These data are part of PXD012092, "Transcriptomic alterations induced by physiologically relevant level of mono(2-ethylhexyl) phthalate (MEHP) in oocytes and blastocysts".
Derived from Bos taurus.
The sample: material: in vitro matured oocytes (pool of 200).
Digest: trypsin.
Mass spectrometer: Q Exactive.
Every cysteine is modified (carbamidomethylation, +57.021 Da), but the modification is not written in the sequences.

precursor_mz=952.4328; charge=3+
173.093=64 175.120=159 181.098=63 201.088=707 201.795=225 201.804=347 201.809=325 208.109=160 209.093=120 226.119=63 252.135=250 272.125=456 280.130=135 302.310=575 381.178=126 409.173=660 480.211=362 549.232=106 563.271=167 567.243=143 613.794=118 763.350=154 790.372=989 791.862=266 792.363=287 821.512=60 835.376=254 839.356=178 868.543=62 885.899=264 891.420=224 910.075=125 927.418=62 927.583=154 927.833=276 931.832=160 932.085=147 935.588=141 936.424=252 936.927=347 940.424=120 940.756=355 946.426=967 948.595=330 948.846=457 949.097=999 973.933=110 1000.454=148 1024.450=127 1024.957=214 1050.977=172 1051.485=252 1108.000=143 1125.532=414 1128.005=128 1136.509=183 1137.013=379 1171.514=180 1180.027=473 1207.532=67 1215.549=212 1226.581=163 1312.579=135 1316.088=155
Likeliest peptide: QPAEASGNTQTTSGPSDTPHTPCVQMR (0.99)
Modified residues: only the fixed ones
Monoisotopic mass: 2854.2610 Da
Mass error: +5.4 ppm
Matched intensity: 66%
Bond coverage: 17 of 26
Protein match: 1-aminocyclopropane-1-carboxylate synthase homolog (inactive) like (ACCSL, A0AAA9T1J8)
Neutral mass: 2854.277 Da
Peak identities: 175.120 (y1); 790.372 (y6); 891.420 (y7); 1125.532 (y9); 563.271 (y9 2+); 1226.581 (y10); 613.794 (y10 2+); 763.350 (y13 2+); 791.862 (y14 2+); 835.376 (y15 2+); 885.899 (y16 2+); 936.424 (y17 2+); 1000.454 (y18 2+); 1050.977 (y19 2+); 1108.000 (y20 2+); 1136.509 (y21 2+); 1180.027 (y22 2+); 1215.549 (y23 2+); 226.119 (b2); 927.418 (y17-H2O 2+); 1128.005 (y21-NH3 2+); 1171.514 (y22-NH3 2+); 208.109 (b2-H2O); 209.093 (b2-NH3); 280.130 (b3-NH3); 409.173 (b4-NH3); 480.211 (b5-NH3); 567.243 (b6-NH3); 839.356 (b9-NH3); 1312.579 (b14-H2O); 973.933 (b20-H2O 2+); 1024.450 (b21-H2O 2+); 946.426 (precursor-H2O 3+); 173.093 (internal-AE-CO); 201.088 (internal-AE); 272.125 (internal-AEA); 792.363 (y14 2+ 13C); 936.927 (y17 2+ 13C); 1024.957 (b21-H2O 2+ 13C); 1051.485 (y19 2+ 13C); 1137.013 (y21 2+ 13C)